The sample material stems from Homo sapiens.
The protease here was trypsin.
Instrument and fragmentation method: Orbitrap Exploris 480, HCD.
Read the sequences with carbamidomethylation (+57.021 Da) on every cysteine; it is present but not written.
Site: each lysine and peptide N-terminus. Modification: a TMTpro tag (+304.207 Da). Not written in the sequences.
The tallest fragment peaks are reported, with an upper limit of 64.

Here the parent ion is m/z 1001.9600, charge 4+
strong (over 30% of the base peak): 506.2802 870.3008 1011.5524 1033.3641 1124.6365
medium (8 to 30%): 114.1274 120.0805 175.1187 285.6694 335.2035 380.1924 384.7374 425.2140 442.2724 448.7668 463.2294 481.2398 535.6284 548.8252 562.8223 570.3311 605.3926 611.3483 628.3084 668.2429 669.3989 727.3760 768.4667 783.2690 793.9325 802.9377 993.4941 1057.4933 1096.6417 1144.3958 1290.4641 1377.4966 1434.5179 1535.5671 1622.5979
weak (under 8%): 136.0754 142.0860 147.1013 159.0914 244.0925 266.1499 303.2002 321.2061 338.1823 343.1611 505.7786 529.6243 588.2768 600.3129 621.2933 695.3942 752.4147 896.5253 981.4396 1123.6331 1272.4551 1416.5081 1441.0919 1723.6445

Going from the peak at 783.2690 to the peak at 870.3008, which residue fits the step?
The difference is 87.0318, which corresponds to serine (S), residue mass 87.0320.

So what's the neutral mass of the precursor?
Mass (neutral) 4003.811 Da, computed as (m/z − 1.00728) × 4.

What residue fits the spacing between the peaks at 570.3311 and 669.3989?
Gap of 99.0678 observed, consistent with residue mass 99.0684 for valine (V).

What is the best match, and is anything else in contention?
HQVVQDLPPANTFVGTGDTTSTGSEQYSDY[+79.9663]SYR (prob. 0.95)

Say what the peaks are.
506.28: b6++, 1124.64: b7, 1011.55: b6, 870.30: y6, 1033.36: y7, 335.20: b3++, 120.08: immonium F, 562.82: b7++, 1434.52: y11, 285.67: b2++, 669.40: b3, 611.35: b8++, 768.47: b4, 1144.40: y8-NH3, 570.33: b2, 802.94: b12++, 380.19: internal PPAN, 1377.50: y10, 1622.60: y13, 793.93: b12-H2O++, 481.24: internal PPANT, 384.74: b4++, 1535.57: y12, 442.27: b1, 668.24: y4, 425.21: y3, 783.27: y5, 1096.64: a7, 175.12: y1, 1290.46: y9, 628.31: internal PPANTF, 448.77: b5++, 266.15: internal PPA, 896.53: b5, 136.08: immonium Y, 752.41: b11++, 1272.46: y9-H2O, 338.18: y2, 244.09: internal QD, 1416.51: y11-H2O, 695.39: b10++, 343.16: internal VQD, 1723.64: y14, 1441.09: y26++

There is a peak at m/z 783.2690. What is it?
m/z 783.2690 represents y5, namely the last 5 residues (DYSYR), charge 1+.

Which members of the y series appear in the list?
y1, y2, y3, y4, y5, y6, y7, y9, y10, y11, y12, y13, y14 and y26.